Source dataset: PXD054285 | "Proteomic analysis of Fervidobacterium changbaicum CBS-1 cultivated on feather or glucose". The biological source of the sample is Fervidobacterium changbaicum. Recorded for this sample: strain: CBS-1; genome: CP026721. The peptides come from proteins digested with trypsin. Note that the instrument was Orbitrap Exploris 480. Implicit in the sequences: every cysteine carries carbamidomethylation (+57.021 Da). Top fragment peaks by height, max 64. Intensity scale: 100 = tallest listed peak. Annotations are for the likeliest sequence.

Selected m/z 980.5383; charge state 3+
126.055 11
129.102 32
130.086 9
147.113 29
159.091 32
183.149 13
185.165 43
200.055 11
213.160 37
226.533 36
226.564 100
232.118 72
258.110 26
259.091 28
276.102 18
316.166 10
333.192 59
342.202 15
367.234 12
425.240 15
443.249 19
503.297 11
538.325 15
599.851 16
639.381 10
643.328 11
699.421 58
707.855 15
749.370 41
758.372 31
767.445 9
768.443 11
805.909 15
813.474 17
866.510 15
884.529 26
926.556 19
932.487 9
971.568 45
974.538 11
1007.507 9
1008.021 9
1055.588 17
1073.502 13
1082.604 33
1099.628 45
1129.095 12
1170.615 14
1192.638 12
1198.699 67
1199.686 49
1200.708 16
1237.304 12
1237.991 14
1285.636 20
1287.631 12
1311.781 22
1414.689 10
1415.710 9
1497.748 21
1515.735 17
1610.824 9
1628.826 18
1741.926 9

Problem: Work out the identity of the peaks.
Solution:
y1 +K	147.113
y2 +W	333.192
y4 +AV	503.297
y6 +PV	699.421
y8 +GK	884.529
y9 +S	971.568
y10 +Q	1099.628
y11 +V	1198.699
y11++	599.851
y12 +I	1311.781
y21++	1192.638
b2 +IV	213.160
b3 +E	342.202
b4 +T	443.249
b7 +LKE	813.474
b8 +L	926.556
b9 +E	1055.588
b10 +D	1170.615
b11 +D	1285.636
b11++	643.328
b12 +E	1414.689
b12++	707.855
b13 +T	1515.735
b13++	758.372
b14 +L	1628.826
b15 +I	1741.926
y1-H2O	129.102
y1-NH3	130.086
y2-NH3	316.166
y10-NH3	1082.604
b4-H2O	425.240
b5-H2O	538.325
b13-H2O	1497.748
b13-H2O++	749.370
b14-H2O	1610.824
b14-H2O++	805.909
a2	185.165
prec-H2O+++	974.538
internal PVAV	367.234
imm. W	159.091

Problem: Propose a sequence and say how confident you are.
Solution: IVETLKELEDDETLIVQSGKPVAVWK, 99%

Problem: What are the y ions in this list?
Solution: y1, y2, y4, y6, y8, y9, y10, y11, y12 and y21.

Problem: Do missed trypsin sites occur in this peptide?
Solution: The peptide has 1, after K6.

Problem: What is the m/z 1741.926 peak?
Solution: The signal at m/z 1741.926 corresponds to b15, namely the first 15 residues (IVETLKELEDDETLI), charge 1+.

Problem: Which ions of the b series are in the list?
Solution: b2, b3, b4, b7, b8, b9, b10, b11, b12, b13, b14 and b15.